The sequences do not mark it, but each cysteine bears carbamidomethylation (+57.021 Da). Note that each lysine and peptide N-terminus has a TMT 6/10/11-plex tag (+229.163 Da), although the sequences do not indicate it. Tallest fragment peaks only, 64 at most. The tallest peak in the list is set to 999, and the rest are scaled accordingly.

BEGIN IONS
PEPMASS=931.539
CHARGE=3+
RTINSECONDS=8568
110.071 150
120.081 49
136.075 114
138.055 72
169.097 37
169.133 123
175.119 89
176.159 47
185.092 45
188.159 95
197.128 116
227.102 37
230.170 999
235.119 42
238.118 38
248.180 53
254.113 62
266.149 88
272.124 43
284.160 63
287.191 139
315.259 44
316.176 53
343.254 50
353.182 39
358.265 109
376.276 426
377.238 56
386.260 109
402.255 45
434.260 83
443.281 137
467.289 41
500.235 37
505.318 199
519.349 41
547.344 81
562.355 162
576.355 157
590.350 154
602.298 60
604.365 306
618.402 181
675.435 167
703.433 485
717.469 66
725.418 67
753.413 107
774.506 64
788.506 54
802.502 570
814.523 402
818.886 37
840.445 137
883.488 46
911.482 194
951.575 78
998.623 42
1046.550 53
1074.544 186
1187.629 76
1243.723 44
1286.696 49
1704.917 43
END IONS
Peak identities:
mz,ion
110.071,Imm-H
120.081,Imm-F
169.133,int VP-CO
185.092,int SP
197.128,int VP
230.170,whole tag
235.119,int HP
254.113,int SPS-H2O
266.149,int PVS-H2O
272.124,int SPS
284.160,int PVS
358.265,y1-H2O
376.276,y1
377.238,b1
434.260,b2
467.289,y6-H2O^2
500.235,int PSSVE
505.318,y2
519.349,a3
547.344,b3
590.350,y8^2
604.365,b4
618.402,y3
675.435,a5
703.433,b5
717.469,y4
774.506,a6
802.502,b6
814.523,y5
951.575,y6
998.623,b8
1243.723,b11
Peptide: FGLGVVPVSASPSSVEVHPVLEK
Match probability: 99%
Mods: only the fixed ones
Backbone bonds with an ion: 15 of 22
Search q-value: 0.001
Measured neutral mass: 2791.595 Da
Peptide ends: one end was not made by the enzyme
Order not fixed by the main ion series: P7-V8, S9-S11, P12-V15, E16-V17

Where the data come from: Sample: Sus scrofa domesticus. The digesting enzyme was trypsin. Mass spectrometer Orbitrap Fusion Lumos, fragmentation HCD.